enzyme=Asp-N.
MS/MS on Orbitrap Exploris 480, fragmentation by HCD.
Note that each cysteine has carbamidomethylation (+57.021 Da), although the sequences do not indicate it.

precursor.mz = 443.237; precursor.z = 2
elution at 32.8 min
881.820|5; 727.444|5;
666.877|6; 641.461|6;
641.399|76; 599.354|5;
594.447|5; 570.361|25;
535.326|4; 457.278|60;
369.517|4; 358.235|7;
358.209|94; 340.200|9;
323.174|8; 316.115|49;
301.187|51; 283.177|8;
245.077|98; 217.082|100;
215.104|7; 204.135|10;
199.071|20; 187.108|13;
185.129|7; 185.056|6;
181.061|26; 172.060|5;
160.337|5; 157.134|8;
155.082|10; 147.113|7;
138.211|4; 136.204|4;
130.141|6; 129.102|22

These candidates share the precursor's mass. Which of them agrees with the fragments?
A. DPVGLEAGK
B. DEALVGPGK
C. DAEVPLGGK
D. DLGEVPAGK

B

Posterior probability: 99%
Assigned peaks: 147.11 (y1); 204.14 (y2); 301.19 (y3); 358.21 (y4); 457.28 (y5); 570.36 (y6); 641.40 (y7); 245.08 (b2); 316.12 (b3); 129.10 (y1-H2O); 187.11 (y2-NH3); 283.18 (y3-H2O); 340.20 (y4-H2O); 217.08 (a2); 155.08 (internal GP); 157.13 (internal AL-CO); 185.13 (internal AL)